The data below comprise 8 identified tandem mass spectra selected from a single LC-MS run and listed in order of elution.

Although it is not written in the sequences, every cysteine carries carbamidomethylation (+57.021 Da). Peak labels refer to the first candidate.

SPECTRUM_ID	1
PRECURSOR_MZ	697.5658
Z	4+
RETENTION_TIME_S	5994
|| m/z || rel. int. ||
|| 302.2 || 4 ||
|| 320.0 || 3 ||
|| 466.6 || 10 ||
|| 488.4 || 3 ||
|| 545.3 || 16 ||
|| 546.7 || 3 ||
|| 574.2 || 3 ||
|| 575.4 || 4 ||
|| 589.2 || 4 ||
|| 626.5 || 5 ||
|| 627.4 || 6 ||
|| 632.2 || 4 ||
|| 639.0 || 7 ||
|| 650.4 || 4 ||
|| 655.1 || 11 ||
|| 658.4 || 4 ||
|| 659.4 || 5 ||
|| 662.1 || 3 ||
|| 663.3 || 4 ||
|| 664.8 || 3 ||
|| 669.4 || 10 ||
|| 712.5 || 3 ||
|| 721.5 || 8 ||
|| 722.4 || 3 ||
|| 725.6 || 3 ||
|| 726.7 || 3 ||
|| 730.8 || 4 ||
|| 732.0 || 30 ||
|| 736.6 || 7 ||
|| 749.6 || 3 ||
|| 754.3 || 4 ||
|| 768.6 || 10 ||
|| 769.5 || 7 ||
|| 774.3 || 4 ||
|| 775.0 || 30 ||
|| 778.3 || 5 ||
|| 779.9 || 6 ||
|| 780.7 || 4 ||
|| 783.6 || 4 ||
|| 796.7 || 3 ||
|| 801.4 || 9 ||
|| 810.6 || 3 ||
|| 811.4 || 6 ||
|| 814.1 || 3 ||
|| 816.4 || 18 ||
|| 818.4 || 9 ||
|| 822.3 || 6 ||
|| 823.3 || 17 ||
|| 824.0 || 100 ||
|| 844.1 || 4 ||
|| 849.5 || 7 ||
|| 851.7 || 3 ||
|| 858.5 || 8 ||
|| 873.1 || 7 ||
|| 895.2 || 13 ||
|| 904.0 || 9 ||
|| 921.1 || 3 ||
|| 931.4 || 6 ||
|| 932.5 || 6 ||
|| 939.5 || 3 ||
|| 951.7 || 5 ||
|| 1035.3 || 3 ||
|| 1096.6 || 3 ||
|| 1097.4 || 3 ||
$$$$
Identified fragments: 574.2 [y5], 721.5 [y6], 931.4 [y8], 466.6 [y8^2], 669.4 [y17^3], 1096.6 [y19^2], 320.0 [b3], 816.4 [y7-H2O], 722.4 [y6 iso1]
Candidates, best first:
  DGM[+15.9949]FEADEAYFKIHGEPLFSSHML	high, 90%

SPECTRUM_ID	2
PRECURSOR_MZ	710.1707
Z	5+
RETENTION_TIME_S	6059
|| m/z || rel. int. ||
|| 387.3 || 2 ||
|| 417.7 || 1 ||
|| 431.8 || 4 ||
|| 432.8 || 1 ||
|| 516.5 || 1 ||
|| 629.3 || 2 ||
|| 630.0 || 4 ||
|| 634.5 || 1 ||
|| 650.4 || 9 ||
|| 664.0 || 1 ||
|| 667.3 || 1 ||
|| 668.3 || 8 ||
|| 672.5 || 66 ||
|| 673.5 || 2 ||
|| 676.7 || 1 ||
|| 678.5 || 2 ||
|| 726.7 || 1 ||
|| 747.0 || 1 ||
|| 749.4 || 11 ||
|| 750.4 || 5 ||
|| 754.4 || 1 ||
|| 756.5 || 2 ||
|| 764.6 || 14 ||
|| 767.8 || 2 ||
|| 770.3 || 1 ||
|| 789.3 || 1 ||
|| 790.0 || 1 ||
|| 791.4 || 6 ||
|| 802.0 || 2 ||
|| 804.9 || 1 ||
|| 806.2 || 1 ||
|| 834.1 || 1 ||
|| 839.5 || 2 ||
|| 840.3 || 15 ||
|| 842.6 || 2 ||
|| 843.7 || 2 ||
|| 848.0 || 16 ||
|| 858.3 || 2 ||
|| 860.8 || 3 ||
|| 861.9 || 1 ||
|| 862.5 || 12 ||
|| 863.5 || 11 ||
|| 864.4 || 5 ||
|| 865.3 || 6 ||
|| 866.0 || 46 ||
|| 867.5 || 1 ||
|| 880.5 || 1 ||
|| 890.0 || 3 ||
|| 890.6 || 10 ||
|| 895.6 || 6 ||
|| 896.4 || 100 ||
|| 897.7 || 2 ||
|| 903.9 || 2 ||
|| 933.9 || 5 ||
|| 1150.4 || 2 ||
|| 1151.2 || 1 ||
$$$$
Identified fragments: 650.4 [b6], 749.4 [b7], 862.5 [b8], 431.8 [b8^2], 750.4 [b7 iso1]
Candidates, best first:
  DGYRSAVLPANLLQAQRDYFGAHTFRVLPEAA	high, 90%

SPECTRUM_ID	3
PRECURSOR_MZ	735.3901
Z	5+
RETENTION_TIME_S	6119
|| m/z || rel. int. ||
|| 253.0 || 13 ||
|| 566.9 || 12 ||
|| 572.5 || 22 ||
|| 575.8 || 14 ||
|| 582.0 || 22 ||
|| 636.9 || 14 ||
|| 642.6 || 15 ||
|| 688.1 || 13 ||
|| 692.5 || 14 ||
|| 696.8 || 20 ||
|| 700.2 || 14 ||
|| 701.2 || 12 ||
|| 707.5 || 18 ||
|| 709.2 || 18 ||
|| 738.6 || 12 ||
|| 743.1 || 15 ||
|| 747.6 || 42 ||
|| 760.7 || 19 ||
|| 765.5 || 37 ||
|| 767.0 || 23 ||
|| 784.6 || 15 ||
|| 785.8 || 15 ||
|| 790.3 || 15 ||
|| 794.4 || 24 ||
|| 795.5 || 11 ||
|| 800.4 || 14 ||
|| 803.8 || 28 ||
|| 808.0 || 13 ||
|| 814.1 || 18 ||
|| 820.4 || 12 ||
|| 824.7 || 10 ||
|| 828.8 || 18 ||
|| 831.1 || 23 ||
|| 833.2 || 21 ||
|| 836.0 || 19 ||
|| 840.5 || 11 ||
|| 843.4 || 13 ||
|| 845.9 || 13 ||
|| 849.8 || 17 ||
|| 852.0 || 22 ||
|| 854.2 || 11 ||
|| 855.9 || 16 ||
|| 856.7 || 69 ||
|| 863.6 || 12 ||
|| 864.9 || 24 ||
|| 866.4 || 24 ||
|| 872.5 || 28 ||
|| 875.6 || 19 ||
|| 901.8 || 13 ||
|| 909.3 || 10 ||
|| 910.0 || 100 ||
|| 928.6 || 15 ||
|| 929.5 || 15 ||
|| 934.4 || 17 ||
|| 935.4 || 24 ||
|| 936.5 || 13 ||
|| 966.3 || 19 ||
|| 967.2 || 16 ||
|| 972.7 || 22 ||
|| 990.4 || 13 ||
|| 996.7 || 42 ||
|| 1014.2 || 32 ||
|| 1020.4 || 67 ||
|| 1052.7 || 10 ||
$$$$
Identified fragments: 872.5 [y9], 866.4 [y17^2], 253.0 [b2], 1020.4 [b19-H2O^2 or b19-NH3^2]
Candidates, best first:
  DHTDLQNLLNREVGHLSGGELQRFAIAAVATQKA	high, 90%

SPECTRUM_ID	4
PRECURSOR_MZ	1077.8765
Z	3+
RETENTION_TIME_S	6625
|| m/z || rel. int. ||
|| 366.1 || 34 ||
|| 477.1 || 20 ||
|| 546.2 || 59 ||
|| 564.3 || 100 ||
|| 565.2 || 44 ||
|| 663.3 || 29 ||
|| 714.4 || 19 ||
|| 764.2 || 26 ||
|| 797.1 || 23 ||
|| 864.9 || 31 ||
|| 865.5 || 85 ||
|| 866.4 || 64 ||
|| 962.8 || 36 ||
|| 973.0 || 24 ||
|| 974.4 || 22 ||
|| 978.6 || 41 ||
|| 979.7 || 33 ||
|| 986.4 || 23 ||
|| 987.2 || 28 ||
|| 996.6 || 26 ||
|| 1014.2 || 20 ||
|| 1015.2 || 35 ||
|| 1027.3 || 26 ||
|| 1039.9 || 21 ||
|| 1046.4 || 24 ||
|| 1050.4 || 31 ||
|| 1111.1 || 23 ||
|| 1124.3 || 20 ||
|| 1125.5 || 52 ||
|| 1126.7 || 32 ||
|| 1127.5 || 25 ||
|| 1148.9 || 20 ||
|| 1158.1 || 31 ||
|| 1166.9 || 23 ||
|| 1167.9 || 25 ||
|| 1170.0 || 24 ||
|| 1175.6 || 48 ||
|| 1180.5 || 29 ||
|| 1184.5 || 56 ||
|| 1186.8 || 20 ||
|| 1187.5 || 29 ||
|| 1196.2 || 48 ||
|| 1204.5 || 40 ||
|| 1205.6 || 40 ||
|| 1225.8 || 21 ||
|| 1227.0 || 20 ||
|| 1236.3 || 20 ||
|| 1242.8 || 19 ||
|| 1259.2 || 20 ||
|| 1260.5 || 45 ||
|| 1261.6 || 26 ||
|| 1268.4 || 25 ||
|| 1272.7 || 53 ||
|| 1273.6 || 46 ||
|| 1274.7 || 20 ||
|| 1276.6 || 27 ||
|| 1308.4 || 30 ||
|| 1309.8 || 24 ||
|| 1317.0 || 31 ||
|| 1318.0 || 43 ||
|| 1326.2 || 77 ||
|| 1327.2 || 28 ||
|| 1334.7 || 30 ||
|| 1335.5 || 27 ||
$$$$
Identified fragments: 564.3 [y5], 663.3 [y6], 865.5 [y8], 978.6 [y9], 1125.5 [y10], 1272.7 [y11], 986.4 [y18^2], 1050.4 [y20^2], 714.4 [b6], 1204.5 [b11], 1184.5 [b22^2], 1334.7 [b25^2], 1187.5 [b11-NH3], 1225.8 [b23-H2O^2], 565.2 [y5 iso1], 979.7 [y9 iso1], 1126.7 [y10 iso1], 1273.6 [y11 iso1]
Candidates, best first:
  DKPFLLSM[+15.9949]ANAGPNTNGSQFFITTVPTPHL	high, 90%

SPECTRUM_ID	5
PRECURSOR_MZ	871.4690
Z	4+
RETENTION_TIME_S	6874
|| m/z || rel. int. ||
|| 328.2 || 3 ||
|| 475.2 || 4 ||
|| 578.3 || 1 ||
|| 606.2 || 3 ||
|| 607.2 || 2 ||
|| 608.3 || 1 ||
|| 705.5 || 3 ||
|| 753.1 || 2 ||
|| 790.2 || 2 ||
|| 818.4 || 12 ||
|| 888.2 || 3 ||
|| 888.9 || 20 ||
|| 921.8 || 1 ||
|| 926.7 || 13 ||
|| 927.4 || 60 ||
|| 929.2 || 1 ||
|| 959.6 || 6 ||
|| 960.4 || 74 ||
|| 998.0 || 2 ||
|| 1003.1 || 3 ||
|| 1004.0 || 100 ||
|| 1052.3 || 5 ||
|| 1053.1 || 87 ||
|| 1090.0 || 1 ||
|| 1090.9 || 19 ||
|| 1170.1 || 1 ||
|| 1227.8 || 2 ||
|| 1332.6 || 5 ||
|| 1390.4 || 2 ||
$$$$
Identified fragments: 888.2 [y15^2], 818.4 [y21^3], 1332.6 [y23^2], 888.9 [y23^3], 328.2 [b3], 606.2 [b5], 705.5 [b6]
Candidates, best first:
  DVLFMVDPIDEYAVTQLKEFEGKKLVNITK	high, 90%

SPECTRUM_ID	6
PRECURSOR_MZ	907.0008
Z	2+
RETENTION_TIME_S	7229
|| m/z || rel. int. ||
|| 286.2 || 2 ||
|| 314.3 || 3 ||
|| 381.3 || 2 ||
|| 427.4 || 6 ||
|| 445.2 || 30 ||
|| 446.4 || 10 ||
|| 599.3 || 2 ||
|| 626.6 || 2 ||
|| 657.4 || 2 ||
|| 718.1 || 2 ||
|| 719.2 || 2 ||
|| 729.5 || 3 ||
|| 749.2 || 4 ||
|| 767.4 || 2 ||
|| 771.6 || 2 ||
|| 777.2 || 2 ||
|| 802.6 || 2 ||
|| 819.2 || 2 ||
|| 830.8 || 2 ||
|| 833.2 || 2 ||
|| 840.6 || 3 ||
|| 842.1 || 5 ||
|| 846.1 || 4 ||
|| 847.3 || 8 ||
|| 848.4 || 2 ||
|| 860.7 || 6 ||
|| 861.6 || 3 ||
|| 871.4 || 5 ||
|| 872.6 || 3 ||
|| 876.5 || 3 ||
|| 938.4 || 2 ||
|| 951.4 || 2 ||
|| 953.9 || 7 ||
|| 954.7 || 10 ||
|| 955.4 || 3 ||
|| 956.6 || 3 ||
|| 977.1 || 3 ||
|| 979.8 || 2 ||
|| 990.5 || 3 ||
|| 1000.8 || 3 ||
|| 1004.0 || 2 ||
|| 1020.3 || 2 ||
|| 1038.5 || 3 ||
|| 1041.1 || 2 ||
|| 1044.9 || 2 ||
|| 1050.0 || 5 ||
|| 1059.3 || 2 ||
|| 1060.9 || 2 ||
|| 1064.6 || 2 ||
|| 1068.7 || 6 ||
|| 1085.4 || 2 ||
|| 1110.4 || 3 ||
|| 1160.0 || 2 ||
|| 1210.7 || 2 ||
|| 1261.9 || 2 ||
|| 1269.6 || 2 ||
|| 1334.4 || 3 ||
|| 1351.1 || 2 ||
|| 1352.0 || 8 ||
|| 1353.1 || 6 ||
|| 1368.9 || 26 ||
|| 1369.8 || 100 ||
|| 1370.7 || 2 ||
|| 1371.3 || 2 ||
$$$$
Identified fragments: 445.2 [y4], 860.7 [y8], 840.6 [b8], 953.9 [b9], 1368.9 [b13], 427.4 [y4-H2O], 1068.7 [y10-H2O], 1351.1 [b13-H2O], 446.4 [y4 iso1], 861.6 [y8 iso1]
Candidates, best first:
  DGLILSKLINDSVPDTI	high, 90%

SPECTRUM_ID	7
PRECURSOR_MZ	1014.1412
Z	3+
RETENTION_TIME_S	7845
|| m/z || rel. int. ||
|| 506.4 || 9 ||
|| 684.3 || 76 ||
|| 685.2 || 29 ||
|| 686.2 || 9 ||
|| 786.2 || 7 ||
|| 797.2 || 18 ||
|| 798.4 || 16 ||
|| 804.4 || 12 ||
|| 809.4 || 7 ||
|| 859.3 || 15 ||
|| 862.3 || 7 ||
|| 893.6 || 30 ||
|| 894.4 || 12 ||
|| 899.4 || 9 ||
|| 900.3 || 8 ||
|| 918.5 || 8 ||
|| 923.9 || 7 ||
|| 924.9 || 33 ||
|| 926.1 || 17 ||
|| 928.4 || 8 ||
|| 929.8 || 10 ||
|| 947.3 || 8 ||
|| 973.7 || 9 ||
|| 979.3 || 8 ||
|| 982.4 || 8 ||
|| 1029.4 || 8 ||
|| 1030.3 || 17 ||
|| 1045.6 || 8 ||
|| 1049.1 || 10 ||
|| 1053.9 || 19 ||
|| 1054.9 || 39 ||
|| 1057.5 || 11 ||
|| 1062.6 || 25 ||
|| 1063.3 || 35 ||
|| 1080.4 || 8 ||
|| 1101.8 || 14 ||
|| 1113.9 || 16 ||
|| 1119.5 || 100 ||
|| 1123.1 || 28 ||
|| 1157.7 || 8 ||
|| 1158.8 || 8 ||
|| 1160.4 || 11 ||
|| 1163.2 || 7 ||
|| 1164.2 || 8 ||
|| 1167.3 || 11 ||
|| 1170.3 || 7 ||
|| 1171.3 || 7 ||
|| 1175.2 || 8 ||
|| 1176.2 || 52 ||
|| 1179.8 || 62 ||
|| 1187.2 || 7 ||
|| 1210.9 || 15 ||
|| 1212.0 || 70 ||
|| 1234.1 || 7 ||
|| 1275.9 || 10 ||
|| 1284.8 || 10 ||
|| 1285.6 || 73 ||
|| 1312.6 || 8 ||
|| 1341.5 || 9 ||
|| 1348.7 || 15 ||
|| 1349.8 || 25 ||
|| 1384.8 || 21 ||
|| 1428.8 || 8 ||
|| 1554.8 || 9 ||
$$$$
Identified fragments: 684.3 [y6], 797.2 [y7], 928.4 [y8], 1029.4 [y9], 1157.7 [y10], 859.3 [y15^2], 924.9 [y16^2], 1062.6 [y18^2], 1119.5 [y19^2], 1284.8 [y22^2], 1348.7 [y23^2], 804.4 [b8], 1045.6 [b10], 786.2 [b8-H2O], 1170.3 [b21-H2O^2], 899.4 [b9-H2O or y23^3], 685.2 [y6 iso1]
Candidates, best first:
  DASAQM[+15.9949]ALLQFMTCGLEKTMIPASIHC	very high, 99%

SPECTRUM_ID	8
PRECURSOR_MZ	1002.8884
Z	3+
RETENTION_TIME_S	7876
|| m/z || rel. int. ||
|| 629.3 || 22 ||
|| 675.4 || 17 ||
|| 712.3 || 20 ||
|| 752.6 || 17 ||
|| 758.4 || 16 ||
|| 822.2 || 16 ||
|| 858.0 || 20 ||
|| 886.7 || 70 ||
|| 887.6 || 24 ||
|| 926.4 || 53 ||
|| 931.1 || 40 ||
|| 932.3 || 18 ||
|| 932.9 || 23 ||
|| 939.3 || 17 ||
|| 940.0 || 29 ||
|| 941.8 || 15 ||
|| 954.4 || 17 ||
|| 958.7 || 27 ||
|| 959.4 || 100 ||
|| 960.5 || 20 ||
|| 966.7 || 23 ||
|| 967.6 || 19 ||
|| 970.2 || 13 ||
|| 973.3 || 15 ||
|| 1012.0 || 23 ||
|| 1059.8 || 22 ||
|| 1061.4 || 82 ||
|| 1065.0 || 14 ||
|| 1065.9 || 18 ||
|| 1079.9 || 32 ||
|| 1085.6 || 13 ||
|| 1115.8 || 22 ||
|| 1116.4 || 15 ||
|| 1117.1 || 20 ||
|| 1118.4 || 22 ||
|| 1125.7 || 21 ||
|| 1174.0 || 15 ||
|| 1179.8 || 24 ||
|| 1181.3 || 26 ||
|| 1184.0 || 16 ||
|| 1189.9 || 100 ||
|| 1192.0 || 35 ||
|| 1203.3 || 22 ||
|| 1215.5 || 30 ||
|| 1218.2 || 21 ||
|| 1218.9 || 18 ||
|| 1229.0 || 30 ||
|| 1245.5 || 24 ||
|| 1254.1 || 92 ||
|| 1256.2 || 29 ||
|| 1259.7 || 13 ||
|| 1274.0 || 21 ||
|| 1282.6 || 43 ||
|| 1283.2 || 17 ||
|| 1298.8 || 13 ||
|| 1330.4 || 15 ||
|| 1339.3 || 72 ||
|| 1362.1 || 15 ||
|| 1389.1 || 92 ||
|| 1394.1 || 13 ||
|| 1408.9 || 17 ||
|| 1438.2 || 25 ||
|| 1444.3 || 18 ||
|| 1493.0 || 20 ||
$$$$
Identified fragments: 629.3 [y7], 1012.0 [y21^2], 1061.4 [y22^2], 758.4 [b7], 1189.9 [b23^2], 1218.2 [b24^2], 1254.1 [b25^2], 1282.6 [b26^2]
Candidates, best first:
  DELSSLLQVPLVAGTINRGSDVIGAGLVVN	high, 90%

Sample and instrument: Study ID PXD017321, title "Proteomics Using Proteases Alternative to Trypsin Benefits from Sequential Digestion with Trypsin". The sample derives from Schizosaccharomyces pombe OY26. Sample details: strain: oy26; material: whole cell lysate; extract: in-gel digest with AspN. Digested with Asp-N. Spectra were acquired by CID fragmentation; the instrument was LTQ Orbitrap Elite. Low-resolution MS/MS; allow 0.5 m/z on fragment masses.